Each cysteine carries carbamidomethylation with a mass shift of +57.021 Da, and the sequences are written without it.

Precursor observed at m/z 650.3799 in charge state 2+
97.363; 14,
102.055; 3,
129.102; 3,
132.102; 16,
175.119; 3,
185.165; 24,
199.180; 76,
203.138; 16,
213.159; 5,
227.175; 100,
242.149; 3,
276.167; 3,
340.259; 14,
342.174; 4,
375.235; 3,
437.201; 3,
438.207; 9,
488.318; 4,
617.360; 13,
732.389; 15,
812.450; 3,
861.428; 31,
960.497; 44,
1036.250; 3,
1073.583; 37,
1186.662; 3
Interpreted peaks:
m/z 175.119: y1+
m/z 960.497: y8+
m/z 1073.583: y9+
m/z 1186.662: y10+
m/z 227.175: b2+
m/z 340.259: b3+
m/z 199.180: a2+
Putative peptide: LILASTSPWRR
Confidence in the match: 0.90
Other candidates: none found
Molecular formula: C59H98N18O15 | Calculated monoisotopic mass: 1298.7459 Da | Precursor error: -0.5 ppm | Share of listed intensity explained: 61% | Bonds covered: 4 of 10 | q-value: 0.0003 | From protein: 7-methyl-GTP pyrophosphatase (yceF, P58626) | Location: 4-14 | Organism: Escherichia coli

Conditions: Sample: Escherichia coli. Sample conditions: run type: fraction series; material: cells; pool: peptides of all growth temperatures (37°C and 42°C); extract: high pH reversed-phase peptide fraction. Digest: trypsin. Instrument | Q Exactive.